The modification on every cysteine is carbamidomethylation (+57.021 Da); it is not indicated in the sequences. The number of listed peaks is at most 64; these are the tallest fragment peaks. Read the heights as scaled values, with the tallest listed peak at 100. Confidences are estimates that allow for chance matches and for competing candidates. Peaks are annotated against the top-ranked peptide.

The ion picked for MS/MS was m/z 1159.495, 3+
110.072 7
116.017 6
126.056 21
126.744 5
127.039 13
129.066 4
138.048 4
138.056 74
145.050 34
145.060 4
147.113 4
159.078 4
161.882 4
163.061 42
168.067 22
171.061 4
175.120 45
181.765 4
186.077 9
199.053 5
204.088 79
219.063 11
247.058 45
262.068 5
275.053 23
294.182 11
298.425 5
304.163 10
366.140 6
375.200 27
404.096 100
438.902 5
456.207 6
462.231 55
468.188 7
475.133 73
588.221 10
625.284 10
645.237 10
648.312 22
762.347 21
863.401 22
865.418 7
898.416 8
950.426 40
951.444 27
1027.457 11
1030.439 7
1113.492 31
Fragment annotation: 175.120: y1+ +R; 304.163: y2+ +E; 375.200: y3+ +A; 462.231: y4+ +S; 648.312: y5+ +W; 762.347: y6+ +N; 863.401: y7+ +T; 950.426: y8+ +S; 1113.492: y9+ +Y; 110.072: imm. H
Sequences that fit:
- CMEALGMESGEIHSDQ(deam)ITASSQYSTNWSAER - low
- CMEALGMESGEIHSDQITASSQ(deam)YSTNWSAER - very low
- CMEALGMESGEIHSDQITASSQYSTNWSAER with an M+1 precursor - very low
Taxon: Homo sapiens
Precursor neutral mass: 3475.463 Da

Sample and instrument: Species of origin: Homo sapiens. Proteins were digested with trypsin. Which fragmentation method? HCD.